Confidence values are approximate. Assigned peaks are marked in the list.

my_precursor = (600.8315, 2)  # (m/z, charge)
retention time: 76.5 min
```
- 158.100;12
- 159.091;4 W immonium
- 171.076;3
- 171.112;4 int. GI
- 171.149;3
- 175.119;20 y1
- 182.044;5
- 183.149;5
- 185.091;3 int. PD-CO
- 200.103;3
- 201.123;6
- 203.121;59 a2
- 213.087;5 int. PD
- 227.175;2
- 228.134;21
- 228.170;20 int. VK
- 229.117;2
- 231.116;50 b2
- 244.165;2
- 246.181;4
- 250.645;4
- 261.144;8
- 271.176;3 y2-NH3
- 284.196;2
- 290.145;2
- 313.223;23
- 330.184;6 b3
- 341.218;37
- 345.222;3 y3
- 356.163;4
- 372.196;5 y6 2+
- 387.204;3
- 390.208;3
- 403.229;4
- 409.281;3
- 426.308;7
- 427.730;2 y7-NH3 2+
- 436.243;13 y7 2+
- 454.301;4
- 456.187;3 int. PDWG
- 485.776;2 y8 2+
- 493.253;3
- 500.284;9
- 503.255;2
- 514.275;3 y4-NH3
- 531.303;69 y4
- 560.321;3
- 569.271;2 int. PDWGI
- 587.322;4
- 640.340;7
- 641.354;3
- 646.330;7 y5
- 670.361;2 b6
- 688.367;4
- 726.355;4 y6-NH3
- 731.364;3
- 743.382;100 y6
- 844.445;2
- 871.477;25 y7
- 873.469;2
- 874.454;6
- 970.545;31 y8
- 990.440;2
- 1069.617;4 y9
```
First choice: MVVKPDWGIR
Confidence: 0.99
Elemental formula: C55H89N15O13S
Monoisotopic mass: 1199.6485 Da
Intensity explained: 67%
Backbone bonds with an ion: 8 of 9
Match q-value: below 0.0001
Protein: Polyhydroxyalkanoate depolymerase, intracellular (phaZ, Q5LTW9)
Taxon: Ruegeria pomeroyi
Measured neutral mass: 1199.648 Da

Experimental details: The study's record names Alteromonas macleodii and Ruegeria pomeroyi DSS-3. Sample details: strain: DSS-3; material: cells; medium: acetate. The peptides result from digestion with trypsin. Tandem mass spectra were obtained on Orbitrap Fusion.